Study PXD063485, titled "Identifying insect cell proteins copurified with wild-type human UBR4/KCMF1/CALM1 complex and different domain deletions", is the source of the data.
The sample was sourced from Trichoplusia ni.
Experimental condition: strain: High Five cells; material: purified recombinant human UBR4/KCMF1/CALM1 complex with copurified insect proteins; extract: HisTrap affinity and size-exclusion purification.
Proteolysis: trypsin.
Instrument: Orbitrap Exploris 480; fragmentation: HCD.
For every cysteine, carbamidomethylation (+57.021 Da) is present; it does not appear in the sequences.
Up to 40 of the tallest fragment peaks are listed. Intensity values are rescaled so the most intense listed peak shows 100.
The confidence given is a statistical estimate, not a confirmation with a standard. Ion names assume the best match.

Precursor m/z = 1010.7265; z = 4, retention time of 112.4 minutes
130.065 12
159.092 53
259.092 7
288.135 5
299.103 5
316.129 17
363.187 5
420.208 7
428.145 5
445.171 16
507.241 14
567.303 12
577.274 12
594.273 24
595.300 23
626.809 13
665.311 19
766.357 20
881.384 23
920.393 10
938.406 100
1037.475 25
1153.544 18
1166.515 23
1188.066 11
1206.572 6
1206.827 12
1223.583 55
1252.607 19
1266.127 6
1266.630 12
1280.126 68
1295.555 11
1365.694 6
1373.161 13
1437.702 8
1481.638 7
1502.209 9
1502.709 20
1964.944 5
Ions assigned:
m/z 363.19: y3
m/z 420.21: y4
m/z 507.24: y5
m/z 594.27: y6
m/z 665.31: y7
m/z 766.36: y8
m/z 881.38: y9
m/z 938.41: y10
m/z 1037.48: y11
m/z 1166.52: y12
m/z 1295.56: y13
m/z 1481.64: y14
m/z 595.30: b5
m/z 1153.54: b10
m/z 577.27: b10++
m/z 1252.61: b11
m/z 626.81: b11++
m/z 1365.69: b12
m/z 1188.07: b21++
m/z 1223.58: b22++
m/z 1280.13: b23++
m/z 1373.16: b24++
m/z 1502.21: b26++
m/z 920.39: y10-H2O
m/z 567.30: a5
m/z 259.09: int EE
m/z 288.14: int TW
m/z 316.13: int WE
m/z 445.17: int WEE
m/z 159.09: imm W
m/z 1502.71: b26++ M+1
Candidate: VTWAHPEFGQVIATCSFDRTAAIWEEVGDTASSGSEK
P(correct): 99%
PTMs: only the fixed ones; Chemical formula: C177H263N47O60S; Error: +1.9 ppm; Intensity explained: 90%; Backbone bonds with an ion: 18 of 36; Source protein: Nucleoporin SEH1 (LOC113505304, A0A7E5WSG7); Taxon: Trichoplusia ni; Observed mass: 4038.877 Da